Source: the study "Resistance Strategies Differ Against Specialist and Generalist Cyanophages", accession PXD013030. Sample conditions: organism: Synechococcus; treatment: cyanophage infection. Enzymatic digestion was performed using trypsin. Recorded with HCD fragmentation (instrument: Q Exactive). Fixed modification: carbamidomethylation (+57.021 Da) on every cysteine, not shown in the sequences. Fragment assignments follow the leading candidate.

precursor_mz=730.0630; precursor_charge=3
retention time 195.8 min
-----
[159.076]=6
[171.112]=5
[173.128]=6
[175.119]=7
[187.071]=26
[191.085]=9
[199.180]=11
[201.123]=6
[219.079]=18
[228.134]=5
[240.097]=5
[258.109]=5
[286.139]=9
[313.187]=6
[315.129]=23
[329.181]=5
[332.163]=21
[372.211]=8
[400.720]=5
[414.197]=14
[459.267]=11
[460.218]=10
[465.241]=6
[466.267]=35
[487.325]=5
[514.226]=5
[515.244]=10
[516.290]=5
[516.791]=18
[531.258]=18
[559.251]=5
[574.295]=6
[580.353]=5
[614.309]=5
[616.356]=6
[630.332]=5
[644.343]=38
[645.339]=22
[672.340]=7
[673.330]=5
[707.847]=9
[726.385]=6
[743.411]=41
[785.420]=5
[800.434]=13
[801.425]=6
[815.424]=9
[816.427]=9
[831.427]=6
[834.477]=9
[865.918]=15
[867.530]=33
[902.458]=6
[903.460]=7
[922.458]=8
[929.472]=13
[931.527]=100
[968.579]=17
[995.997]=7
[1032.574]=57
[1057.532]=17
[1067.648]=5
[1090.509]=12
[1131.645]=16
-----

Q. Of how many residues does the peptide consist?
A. Its length is 20 residues.

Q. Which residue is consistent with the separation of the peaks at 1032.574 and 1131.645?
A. For a gap of 99.071, the match is valine (V), with residue mass 99.068.

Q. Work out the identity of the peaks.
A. 487.325 y4; 834.477 y7; 931.527 y8; 466.267 y8++; 1032.574 y9; 516.791 y9++; 1131.645 y10; 219.079 b2; 332.163 b3; 460.218 b4; 531.258 b5; 644.343 b6; 743.411 b7; 800.434 b8; 929.472 b9; 1057.532 b10; 867.530 y8-CH4SO; 968.579 y9-CH4SO; 1067.648 y10-CH4SO; 514.226 b5-NH3; 726.385 b7-NH3; 191.085 a2; 159.076 GE-CO internal; 173.128 VT-CO internal; 187.071 GE internal; 201.123 VT internal; 228.134 QV internal; 240.097 EQ-H2O internal; 258.109 EQ internal; 286.139 VGE internal; 313.187 ALQ internal; 315.129 GEQ internal; 329.181 QVT internal; 414.197 VGEQ internal; 559.251 PSM[Oxidation]LN internal; 672.340 PSM[Oxidation]LNL internal

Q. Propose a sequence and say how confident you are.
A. M[Oxidation]ALQALVGEQVTPSM[Oxidation]LNLLK
Estimated probability: 99%

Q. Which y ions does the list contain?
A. y4, y7, y8, y9 and y10.

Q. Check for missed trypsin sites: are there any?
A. Zero missed sites.

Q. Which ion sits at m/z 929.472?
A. Ion b9 is the peak at m/z 929.472: the first 9 residues (MALQALVGE), charge 1+.

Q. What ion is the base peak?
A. m/z 931.527 is due to y8, that is, the last 8 residues (PSMLNLLK), charge 1+.